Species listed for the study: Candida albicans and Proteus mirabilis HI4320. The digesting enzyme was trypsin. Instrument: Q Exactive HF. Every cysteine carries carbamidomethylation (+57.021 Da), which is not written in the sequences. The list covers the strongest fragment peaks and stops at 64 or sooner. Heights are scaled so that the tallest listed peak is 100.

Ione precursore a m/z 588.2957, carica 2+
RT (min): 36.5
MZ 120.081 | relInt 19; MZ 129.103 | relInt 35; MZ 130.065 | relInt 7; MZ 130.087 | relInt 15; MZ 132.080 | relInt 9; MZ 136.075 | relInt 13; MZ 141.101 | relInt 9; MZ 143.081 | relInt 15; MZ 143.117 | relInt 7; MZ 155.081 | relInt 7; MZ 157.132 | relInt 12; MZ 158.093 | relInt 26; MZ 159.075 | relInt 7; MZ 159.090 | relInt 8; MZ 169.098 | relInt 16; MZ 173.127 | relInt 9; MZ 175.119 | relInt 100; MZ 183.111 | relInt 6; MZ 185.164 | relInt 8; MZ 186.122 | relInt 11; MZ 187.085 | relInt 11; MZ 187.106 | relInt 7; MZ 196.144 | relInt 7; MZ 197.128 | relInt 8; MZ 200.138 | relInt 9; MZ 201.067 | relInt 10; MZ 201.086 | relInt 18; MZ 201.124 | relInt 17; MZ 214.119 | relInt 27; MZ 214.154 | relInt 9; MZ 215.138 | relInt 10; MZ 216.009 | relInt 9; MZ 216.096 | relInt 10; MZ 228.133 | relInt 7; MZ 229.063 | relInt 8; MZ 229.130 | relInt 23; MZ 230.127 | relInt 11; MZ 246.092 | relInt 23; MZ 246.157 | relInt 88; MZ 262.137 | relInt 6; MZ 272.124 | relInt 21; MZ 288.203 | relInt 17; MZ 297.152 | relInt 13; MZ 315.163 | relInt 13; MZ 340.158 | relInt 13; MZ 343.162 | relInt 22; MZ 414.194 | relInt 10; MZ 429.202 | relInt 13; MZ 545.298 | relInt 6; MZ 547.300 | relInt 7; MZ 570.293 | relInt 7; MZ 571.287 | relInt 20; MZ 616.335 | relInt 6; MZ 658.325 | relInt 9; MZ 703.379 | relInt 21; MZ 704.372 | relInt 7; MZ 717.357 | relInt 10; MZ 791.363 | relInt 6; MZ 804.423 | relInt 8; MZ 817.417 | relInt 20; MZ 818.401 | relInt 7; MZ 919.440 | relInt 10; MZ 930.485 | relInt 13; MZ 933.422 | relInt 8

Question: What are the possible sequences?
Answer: MNLNSAQIER
Assignment confidence: 99%
Close rivals: n/a

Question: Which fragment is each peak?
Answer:
y1-NH3 158.093
y1 175.119
b2-NH3 229.063
b2 246.092
y4 545.298
y5 616.335
y6 703.379
y7 817.417
y8 930.485

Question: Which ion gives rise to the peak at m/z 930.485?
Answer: Identity of m/z 930.485: y8 - the last 8 residues (LNSAQIER), charge 1+.

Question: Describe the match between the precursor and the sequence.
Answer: Expected m/z 588.2955; deviation +0.3 ppm.

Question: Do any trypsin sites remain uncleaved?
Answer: Count: 0.

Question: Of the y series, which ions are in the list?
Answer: y1, y4, y5, y6, y7 and y8.